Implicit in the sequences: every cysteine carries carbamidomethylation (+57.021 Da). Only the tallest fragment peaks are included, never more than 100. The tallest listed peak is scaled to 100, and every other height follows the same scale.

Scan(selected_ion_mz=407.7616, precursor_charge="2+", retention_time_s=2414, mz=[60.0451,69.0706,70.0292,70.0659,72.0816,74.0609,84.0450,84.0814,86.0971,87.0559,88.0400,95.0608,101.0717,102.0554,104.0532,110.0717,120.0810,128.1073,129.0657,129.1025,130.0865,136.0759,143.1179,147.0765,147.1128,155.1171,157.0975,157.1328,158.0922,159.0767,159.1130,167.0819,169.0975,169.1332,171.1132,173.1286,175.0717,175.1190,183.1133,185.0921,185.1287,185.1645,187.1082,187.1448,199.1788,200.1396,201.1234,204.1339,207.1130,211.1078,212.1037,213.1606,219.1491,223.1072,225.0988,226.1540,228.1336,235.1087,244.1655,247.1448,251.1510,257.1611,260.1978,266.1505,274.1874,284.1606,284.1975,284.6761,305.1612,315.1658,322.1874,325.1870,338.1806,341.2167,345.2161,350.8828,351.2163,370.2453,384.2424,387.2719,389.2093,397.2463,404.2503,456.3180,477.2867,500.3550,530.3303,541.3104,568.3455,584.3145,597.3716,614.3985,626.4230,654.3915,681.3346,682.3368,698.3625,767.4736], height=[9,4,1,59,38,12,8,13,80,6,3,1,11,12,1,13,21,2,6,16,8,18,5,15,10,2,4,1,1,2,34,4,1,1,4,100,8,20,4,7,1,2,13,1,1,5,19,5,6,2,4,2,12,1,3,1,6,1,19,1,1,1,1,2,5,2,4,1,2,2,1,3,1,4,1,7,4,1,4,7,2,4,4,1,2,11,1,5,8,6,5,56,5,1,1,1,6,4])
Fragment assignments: imm V (72.0816), a1 (74.0609), imm L/I (86.0971), imm N (87.0559), y1-NH3 (158.0922), a2 (173.1286), y1 (175.1190), b2-H2O (183.1133), int LV-CO (185.1645), int NL-CO (200.1396), b2 (201.1234), int LV (213.1606), int NL (228.1336), y2-NH3 (257.1611), y2 (274.1874), b3 (315.1658), int NLL (341.2167), y3-NH3 (370.2453), y3 (387.2719), y4 (500.3550), y5-NH3 (597.3716), y5 (614.3985)
Best match: TVNLLVR
Certainty: high
Mods: none
Molecular formula: C36H67N11O10
Calculated mass: 813.5072 Da
Precursor mass error: +1.7 ppm
Intensity explained: 45%
Bond coverage: 5 of 6
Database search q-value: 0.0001
Precursor neutral mass: 813.509 Da

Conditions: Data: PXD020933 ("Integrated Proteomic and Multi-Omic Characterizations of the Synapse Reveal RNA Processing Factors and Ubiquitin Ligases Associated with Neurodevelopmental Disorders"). Organisms in this study: Homo sapiens and Mus musculus. Recorded for this sample: strain: hiPSC-derived induced neurons; material: induced neurons; time: 3 weeks; extract: postsynaptic density fraction. The peptides result from digestion with trypsin. Run on Q Exactive, fragmented with HCD.